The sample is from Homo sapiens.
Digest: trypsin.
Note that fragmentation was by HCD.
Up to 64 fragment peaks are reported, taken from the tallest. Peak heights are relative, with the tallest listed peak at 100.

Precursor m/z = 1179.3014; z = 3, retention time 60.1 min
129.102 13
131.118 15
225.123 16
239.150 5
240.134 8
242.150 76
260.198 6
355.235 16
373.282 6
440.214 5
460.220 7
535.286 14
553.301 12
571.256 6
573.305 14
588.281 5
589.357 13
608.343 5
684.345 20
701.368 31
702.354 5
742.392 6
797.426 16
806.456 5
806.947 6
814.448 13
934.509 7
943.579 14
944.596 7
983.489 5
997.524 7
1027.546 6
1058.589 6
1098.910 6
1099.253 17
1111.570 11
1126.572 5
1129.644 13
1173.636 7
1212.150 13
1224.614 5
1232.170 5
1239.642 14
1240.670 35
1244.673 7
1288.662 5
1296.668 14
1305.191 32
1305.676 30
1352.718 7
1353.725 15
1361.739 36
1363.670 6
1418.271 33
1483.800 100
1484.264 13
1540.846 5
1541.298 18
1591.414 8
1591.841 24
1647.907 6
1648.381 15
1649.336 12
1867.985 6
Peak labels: y2 260.198 | y3 373.282 | y5 589.357 | y8 943.579 | y10 1129.644 | y11 1244.673 | y14 1483.800 | y14++ 742.392 | y15++ 806.456 | y18 1867.985 | y18++ 934.509 | y23++ 1212.150 | y24++ 1240.670 | y25++ 1305.191 | y26++ 1361.739 | y27++ 1418.271 | b2 242.150 | b3 355.235 | b6 701.368 | b7 814.448 | b24++ 1239.642 | b26++ 1353.725 | y1-H2O 129.102 | y24-NH3++ 1232.170 | y25-NH3++ 1296.668 | y26-H2O++ 1352.718 | b2-NH3 225.123 | b5-NH3 553.301 | b6-NH3 684.345 | b7-NH3 797.426 | b25-NH3++ 1288.662 | prec-NH3+++ 1173.636 | internal PAA 240.134 | internal LTNM 460.220
Possible peptides:
1. LQLTNMIIEGGHFTLGAQKPAADADLQLSEILK (near certain)
Molecular formula: C157H259N41O49S; Calculated mass: 3534.8756 Da; Matched intensity: 68%; Backbone bonds with an ion: 18 of 32; From protein: Chromodomain-helicase-DNA-binding protein 1-like (CHD1L, Q86WJ1); Position in protein: 487-519; Protein's organism: Homo sapiens; Residues whose order the peaks leave open: L1-Q2, T4-M6, G11-L15, G16-Q18, P20-A22, Q27-L28, S29-E30, L32-K33